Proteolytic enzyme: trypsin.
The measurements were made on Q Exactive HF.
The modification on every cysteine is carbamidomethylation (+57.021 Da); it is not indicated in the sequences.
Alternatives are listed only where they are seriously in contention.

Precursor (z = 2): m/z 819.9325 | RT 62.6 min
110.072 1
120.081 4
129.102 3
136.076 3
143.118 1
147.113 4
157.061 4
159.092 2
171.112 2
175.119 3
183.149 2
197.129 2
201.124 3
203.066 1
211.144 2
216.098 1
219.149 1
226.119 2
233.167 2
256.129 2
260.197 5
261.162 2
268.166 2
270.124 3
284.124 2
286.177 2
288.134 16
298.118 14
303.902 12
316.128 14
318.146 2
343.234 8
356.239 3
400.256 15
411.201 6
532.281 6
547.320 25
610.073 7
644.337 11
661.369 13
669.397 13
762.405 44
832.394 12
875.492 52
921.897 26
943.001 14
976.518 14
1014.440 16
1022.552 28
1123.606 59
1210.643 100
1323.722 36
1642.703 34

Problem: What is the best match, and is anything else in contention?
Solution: EWLSTFLTNFGPVK
Confidence in the match: 99%

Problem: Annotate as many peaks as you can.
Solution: y11 at 1210.643; y10 at 1123.606; y8 at 875.492; y7 at 762.405; y12 at 1323.722; y9 at 1022.552; y5 at 547.320; a2 at 288.134; y4 at 400.256; b2-H2O at 298.118; b2 at 316.128; y6 at 661.369; y6-NH3 at 644.337; y3 at 343.234; b3-H2O at 411.201; imm. F at 120.081; y1 at 147.113; y1-H2O at 129.102; LS internal at 201.124; imm. W at 159.092; PV internal at 197.129; TN internal at 216.098

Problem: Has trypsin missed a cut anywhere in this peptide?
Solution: It has none.

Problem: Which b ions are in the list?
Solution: b2.